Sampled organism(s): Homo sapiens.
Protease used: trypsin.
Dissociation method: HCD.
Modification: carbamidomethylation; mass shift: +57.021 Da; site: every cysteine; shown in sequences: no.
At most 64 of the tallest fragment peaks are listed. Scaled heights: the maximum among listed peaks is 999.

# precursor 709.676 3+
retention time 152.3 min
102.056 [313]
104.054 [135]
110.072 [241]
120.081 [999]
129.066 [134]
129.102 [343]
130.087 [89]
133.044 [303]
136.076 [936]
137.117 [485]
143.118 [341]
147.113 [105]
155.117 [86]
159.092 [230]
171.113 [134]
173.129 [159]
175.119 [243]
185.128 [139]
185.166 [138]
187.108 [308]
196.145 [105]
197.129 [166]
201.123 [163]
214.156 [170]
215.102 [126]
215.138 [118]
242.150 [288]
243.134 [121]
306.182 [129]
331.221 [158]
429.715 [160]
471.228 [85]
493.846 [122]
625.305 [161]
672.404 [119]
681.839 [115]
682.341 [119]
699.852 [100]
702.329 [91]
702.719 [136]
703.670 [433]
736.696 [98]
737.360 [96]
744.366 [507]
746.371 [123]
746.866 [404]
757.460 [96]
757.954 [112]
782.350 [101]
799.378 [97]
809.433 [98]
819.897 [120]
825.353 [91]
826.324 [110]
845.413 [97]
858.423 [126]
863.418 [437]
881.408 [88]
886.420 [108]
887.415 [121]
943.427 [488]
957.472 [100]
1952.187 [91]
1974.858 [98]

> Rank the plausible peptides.
  QLCSFEIYEVPWEN[Deamidated]RR, probability 99%

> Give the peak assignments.
102.056 is imm E; 120.081 is imm F; 133.044 is imm C(cam); 136.076 is imm Y; 159.092 is imm W; 175.119 is y1; 197.129 is VP internal; 214.156 is a2; 215.138 is EI-CO internal; 242.150 is b2; 243.134 is EI internal; 331.221 is y2; 429.715 is y6++; 625.305 is y9++; 681.839 is y10++; 682.341 is y10++ isotope; 703.670 is precursor-H2O+++; 737.360 is y11-H2O++; 746.371 is y11++; 819.897 is y12++; 858.423 is y6; 863.418 is y13++; 943.427 is y14++